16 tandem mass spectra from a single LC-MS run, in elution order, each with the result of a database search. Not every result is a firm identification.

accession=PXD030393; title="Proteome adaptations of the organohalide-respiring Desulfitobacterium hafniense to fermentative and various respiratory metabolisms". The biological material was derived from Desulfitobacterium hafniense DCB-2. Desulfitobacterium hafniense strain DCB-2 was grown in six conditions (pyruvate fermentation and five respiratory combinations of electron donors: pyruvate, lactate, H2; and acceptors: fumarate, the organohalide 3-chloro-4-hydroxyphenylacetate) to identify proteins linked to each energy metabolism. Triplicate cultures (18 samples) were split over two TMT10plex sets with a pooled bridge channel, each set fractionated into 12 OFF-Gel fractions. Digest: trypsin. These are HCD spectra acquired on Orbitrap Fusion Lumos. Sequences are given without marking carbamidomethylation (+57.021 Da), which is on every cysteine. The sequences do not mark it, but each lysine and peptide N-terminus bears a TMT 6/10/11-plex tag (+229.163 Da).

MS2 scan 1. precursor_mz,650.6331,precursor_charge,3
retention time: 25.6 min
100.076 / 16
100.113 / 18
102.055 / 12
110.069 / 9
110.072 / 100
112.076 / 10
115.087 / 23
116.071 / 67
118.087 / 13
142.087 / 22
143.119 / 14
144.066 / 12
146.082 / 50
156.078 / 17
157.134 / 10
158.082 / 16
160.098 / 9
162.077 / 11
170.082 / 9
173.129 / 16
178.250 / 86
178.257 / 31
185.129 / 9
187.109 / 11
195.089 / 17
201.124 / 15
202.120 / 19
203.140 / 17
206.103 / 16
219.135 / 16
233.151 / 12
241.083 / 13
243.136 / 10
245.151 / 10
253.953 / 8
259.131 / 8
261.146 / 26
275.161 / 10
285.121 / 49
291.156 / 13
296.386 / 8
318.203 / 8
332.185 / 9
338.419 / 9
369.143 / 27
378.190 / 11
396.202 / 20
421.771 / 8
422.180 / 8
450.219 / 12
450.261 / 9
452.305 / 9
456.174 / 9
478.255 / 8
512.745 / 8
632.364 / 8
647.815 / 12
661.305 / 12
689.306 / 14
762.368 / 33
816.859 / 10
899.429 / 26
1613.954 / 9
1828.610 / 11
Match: none found

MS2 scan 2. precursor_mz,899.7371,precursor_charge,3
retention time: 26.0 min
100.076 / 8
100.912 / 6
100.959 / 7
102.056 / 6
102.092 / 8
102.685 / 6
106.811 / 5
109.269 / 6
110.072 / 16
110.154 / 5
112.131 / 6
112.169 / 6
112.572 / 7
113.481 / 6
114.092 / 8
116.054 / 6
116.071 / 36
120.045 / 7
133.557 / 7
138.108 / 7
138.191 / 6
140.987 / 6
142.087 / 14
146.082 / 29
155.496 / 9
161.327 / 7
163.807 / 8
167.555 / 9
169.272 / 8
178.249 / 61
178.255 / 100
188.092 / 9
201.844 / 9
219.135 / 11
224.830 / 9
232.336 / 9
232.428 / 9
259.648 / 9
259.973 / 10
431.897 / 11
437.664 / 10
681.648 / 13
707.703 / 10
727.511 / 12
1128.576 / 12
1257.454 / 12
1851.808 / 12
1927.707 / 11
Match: unknown

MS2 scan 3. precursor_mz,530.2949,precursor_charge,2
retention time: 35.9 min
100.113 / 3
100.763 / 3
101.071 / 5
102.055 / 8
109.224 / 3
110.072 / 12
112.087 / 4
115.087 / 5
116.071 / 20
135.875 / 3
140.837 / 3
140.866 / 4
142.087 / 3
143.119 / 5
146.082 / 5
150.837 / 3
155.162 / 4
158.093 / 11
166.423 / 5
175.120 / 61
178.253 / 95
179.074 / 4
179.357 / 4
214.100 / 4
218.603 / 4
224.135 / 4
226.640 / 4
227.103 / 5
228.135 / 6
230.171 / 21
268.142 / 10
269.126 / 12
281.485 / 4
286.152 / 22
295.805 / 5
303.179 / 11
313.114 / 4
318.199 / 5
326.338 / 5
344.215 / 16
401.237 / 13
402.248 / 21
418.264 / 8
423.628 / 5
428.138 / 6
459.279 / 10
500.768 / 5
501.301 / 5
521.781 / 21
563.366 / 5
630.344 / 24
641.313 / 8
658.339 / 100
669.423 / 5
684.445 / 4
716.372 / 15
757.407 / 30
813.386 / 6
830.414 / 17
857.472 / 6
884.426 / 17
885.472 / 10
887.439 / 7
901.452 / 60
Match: NGQEVQR
Match confidence: moderate
Interpreted peaks:
mz,ion
101.071,immonium Q
102.055,immonium E
112.087,immonium R-NH3
158.093,y1-NH3
175.120,y1
228.135,int VQ
230.171,whole tag
286.152,y2-NH3
303.179,y2
344.215,b1
401.237,b2
402.248,y3
501.301,a3
521.781,prec-NH3++
630.344,a4
641.313,b4-NH3
658.339,b4
716.372,y6
757.407,b5
857.472,a6
885.472,b6

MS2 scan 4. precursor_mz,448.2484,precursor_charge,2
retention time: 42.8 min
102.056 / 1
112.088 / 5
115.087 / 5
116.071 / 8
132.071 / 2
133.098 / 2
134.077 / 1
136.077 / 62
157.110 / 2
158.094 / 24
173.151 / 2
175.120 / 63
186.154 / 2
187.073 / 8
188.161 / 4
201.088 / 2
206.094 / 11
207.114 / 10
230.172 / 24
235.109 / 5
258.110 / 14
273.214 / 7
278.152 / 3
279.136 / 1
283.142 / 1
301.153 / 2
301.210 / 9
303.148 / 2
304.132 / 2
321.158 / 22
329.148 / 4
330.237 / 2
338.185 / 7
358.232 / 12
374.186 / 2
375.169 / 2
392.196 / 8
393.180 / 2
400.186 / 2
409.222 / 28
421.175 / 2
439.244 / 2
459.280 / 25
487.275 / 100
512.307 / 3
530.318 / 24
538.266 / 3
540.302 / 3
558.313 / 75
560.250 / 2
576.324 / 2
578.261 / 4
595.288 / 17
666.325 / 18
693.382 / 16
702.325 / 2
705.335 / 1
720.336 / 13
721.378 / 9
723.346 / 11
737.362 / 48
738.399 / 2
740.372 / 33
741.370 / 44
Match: unassigned

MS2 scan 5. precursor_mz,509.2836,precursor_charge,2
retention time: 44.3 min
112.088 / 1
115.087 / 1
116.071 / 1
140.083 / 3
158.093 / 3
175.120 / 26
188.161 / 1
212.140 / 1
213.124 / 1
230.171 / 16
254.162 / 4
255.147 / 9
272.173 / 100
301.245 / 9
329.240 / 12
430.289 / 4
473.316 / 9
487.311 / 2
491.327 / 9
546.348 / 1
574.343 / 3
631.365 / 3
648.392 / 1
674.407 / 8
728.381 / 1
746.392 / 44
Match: VTGSGDPR
Match confidence: very high
Modifications: only the fixed ones
Share of listed intensity explained: 87%
Interpreted peaks:
mz,ion
112.088,immonium R-NH3
158.093,y1-NH3
175.120,y1
230.171,whole tag
254.162,y2-H2O
255.147,y2-NH3
272.173,y2
301.245,a1
329.240,b1
430.289,b2
487.311,b3
546.348,a4
574.343,b4
631.365,b5
728.381,b6-H2O
746.392,b6

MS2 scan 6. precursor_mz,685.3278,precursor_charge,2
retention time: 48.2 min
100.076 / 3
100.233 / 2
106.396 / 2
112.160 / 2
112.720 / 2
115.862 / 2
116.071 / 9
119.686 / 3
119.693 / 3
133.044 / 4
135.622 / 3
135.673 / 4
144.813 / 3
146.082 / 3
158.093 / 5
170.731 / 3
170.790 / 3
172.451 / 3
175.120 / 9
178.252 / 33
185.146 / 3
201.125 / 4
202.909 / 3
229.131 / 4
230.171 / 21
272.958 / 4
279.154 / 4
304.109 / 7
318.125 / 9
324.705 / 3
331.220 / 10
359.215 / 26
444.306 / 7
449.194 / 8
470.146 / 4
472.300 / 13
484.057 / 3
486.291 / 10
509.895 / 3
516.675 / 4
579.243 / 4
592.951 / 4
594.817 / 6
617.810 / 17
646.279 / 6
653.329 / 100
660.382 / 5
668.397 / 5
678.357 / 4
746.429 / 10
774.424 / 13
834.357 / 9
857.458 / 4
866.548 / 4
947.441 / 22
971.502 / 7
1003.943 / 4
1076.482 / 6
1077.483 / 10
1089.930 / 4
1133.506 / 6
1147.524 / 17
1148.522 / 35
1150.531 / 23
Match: EISTNM(ox)NCR
Match confidence: moderate
Interpreted peaks:
mz,ion
133.044,immonium C(cam)
158.093,y1-NH3
175.120,y1
230.171,whole tag
318.125,y2-NH3
331.220,a1
359.215,b1
444.306,a2
449.194,y3
472.300,b2
646.279,y5-CH4SO
653.329,prec-CH4SO++
660.382,b4
746.429,a5
774.424,b5
834.357,y7-CH4SO
857.458,b6-CH4SO
947.441,y8-CH4SO
971.502,b7-CH4SO

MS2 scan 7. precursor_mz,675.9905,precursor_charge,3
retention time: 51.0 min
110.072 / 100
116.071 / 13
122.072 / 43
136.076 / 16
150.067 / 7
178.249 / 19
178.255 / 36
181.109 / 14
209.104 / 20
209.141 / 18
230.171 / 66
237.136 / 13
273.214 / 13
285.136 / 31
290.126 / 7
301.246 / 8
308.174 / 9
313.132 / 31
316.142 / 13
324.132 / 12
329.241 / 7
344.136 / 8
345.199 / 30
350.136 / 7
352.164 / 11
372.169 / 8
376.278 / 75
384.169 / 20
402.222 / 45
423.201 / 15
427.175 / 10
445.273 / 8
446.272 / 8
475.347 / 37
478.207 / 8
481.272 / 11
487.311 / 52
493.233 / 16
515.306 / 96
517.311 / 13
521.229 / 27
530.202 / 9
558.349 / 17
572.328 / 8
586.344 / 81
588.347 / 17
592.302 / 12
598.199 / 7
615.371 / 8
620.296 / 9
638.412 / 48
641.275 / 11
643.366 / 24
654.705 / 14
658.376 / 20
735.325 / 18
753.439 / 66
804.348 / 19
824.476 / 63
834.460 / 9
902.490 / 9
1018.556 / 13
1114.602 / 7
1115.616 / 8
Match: no reliable match

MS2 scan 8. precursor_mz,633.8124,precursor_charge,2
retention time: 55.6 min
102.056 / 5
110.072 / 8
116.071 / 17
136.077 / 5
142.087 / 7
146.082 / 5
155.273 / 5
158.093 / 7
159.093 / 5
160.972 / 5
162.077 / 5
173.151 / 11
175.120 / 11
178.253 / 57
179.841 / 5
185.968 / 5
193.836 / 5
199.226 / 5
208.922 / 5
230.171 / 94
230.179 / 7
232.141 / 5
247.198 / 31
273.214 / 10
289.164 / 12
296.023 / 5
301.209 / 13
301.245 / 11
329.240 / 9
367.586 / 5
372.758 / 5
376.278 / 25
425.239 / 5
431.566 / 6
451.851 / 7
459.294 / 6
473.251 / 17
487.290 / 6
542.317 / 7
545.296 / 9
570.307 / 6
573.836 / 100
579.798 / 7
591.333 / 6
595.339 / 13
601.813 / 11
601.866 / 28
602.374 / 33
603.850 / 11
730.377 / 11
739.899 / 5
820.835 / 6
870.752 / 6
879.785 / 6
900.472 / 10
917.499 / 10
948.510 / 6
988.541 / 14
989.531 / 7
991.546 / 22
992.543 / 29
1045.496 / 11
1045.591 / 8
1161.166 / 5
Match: AWQDGTM(ox)GR
Match confidence: moderate
Interpreted peaks:
mz,ion
158.093,y1-NH3
159.093,immonium W
175.120,y1
230.171,whole tag
232.141,y2
273.214,a1
301.209,b1
459.294,a2
473.251,y5-CH4SO
487.290,b2
601.813,prec-CH4SO++
730.377,b4

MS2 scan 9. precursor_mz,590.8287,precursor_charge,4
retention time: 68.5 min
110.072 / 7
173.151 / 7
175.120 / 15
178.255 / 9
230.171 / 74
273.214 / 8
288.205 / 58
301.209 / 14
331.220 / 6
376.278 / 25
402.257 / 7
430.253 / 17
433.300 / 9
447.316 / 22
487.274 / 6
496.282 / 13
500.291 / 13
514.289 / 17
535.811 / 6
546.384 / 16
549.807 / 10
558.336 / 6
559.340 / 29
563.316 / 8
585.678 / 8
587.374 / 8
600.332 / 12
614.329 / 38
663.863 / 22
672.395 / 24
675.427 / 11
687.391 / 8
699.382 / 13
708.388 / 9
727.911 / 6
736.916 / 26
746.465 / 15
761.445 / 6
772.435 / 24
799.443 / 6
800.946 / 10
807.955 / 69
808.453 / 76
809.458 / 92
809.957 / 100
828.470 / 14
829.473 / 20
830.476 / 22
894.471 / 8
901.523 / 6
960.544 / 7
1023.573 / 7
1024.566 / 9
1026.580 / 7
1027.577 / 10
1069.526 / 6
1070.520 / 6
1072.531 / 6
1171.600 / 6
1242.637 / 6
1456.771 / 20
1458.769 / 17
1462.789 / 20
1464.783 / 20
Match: unknown

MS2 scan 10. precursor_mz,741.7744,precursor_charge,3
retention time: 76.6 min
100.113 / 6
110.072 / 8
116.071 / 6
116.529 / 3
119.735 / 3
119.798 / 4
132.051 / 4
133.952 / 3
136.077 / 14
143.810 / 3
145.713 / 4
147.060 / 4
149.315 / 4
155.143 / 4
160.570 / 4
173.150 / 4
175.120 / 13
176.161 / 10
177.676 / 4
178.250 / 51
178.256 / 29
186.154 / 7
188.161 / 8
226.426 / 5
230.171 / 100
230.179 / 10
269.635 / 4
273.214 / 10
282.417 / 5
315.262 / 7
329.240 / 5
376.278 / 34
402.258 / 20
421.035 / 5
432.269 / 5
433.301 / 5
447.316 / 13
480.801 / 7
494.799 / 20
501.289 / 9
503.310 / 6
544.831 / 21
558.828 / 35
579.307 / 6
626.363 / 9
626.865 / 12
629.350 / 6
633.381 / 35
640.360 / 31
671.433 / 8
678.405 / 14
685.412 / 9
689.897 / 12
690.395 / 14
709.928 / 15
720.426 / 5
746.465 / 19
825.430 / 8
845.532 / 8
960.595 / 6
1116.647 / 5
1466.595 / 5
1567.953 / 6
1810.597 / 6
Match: TKDGQQYVVLGEAK
Match confidence: very high
Modifications: only the fixed ones
Share of listed intensity explained: 47%
Interpreted peaks:
mz,ion
136.077,immonium Y
230.171,whole tag
376.278,y1
402.258,b3++
447.316,y2
494.799,b5++
558.828,b6++
633.381,y4
640.360,b7++
689.897,b8++
690.395,b8++ iso1
746.465,y5
845.532,y6
1116.647,b6

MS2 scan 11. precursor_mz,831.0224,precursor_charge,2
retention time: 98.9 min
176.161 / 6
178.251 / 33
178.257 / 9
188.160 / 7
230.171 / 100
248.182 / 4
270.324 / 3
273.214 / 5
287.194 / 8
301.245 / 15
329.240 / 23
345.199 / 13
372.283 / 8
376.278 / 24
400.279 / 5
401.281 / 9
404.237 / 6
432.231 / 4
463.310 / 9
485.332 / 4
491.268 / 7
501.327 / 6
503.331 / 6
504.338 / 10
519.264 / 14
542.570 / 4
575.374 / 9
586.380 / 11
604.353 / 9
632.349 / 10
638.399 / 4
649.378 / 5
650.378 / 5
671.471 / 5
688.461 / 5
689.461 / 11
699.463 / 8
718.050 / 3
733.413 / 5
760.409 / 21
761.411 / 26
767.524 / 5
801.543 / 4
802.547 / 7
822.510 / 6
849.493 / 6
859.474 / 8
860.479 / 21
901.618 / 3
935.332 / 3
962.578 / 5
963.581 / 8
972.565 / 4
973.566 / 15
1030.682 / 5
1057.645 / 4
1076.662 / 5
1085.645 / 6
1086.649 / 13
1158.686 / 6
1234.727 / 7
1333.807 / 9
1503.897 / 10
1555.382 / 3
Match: VVGTIIGSEISK
Match confidence: high
Modifications: only the fixed ones
Share of listed intensity explained: 35%
Interpreted peaks:
mz,ion
230.171,whole tag
301.245,a1
329.240,b1
376.278,y1
463.310,y2
485.332,b3
586.380,b4
671.471,a5
699.463,b5
822.510,prec-NH3++
849.493,y6
962.578,y7
1057.645,y8-H2O
1085.645,b9
Probably mixed in: DSSLQVLLAQK (2+), giving b2 432.231, y2 504.338, b3 519.264, y3 575.374, b4 632.349, y4 688.461, b5 760.409, y5 801.543, b6 859.474, b7 972.565

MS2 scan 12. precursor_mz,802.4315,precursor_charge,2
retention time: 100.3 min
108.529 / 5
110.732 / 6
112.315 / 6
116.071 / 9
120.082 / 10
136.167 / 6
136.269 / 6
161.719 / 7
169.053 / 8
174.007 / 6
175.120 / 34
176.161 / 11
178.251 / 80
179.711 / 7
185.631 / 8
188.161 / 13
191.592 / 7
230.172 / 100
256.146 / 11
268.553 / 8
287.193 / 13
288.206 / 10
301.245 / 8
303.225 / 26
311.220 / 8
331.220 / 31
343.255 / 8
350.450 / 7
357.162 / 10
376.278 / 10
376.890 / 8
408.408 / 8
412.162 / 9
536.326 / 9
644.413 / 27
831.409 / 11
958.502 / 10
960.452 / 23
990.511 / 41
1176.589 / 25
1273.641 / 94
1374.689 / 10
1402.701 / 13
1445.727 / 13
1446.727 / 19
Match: TPWGCELTAALR
Match confidence: high
Modifications: only the fixed ones
Share of listed intensity explained: 53%
Interpreted peaks:
mz,ion
175.120,y1
230.172,whole tag
288.206,y2
303.225,a1
331.220,b1
644.413,y6
831.409,b5
960.452,b6
990.511,y9
1176.589,y10
1273.641,y11

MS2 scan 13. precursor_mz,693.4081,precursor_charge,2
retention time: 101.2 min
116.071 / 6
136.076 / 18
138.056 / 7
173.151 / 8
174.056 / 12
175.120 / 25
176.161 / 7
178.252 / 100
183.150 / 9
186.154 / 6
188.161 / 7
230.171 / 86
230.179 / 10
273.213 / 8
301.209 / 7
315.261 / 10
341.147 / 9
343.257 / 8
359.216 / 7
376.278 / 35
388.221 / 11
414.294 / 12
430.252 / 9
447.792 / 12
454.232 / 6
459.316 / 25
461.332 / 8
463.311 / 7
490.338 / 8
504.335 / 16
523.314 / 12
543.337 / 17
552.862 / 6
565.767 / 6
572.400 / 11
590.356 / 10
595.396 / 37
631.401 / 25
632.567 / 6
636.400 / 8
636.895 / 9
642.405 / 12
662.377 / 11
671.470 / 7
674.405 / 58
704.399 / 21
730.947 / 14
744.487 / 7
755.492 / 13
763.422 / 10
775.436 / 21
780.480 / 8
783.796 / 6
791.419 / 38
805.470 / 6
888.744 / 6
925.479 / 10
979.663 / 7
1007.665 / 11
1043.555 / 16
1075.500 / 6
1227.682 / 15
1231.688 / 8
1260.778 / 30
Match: not identified

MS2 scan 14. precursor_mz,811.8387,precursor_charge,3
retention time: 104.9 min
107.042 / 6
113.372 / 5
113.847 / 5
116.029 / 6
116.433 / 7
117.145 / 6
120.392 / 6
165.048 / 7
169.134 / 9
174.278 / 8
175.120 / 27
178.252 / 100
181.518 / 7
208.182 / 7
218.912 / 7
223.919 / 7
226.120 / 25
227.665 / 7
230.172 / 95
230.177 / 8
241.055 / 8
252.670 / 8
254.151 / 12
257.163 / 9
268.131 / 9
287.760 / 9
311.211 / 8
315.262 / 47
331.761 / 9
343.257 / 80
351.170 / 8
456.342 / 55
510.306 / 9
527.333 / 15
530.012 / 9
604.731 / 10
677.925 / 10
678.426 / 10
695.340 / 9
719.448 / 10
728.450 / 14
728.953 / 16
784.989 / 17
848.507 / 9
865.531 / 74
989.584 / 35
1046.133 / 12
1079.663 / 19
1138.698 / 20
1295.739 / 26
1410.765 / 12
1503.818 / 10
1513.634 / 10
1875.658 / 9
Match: IIPLKDSETLPGAIGPVVR
Match confidence: very high
Modifications: only the fixed ones
Share of listed intensity explained: 65%
Interpreted peaks:
mz,ion
175.120,y1
226.120,int PGA
230.172,whole tag
254.151,int GPV
257.163,y2-NH3
315.262,a1
343.257,b1
456.342,b2
510.306,y5-NH3
527.333,y5
677.925,b8++
678.426,b8++ iso1
719.448,b9-H2O++
728.450,b9++
728.953,b9++ iso1
784.989,b10++
848.507,y9-NH3
865.531,y9
989.584,y17++
1046.133,y18++
1079.663,y11
1295.739,y13
1410.765,y14

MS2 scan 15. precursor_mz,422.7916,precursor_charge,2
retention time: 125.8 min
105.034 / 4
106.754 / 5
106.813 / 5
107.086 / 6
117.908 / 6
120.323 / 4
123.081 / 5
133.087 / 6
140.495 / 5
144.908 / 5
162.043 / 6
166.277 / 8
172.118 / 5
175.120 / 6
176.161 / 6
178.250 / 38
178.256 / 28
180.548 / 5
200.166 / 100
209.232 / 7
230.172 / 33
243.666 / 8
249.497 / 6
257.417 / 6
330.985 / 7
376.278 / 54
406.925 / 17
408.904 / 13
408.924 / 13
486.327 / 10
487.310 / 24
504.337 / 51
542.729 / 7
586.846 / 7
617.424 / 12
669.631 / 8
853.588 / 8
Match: not identified

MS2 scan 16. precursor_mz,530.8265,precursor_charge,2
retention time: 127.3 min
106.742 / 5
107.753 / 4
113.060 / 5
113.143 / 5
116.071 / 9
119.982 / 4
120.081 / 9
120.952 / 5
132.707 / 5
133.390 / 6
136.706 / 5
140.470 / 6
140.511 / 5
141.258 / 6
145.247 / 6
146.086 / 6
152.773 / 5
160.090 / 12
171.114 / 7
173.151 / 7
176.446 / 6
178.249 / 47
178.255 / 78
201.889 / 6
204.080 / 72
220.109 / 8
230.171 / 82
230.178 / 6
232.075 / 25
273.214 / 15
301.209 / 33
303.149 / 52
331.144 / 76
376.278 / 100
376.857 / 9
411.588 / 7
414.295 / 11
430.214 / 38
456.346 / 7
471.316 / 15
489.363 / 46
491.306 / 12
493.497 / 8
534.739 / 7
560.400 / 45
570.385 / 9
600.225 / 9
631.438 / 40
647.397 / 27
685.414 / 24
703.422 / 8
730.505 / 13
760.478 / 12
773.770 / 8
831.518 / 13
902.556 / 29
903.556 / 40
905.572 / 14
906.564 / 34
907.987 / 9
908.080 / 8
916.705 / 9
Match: no peptide assigned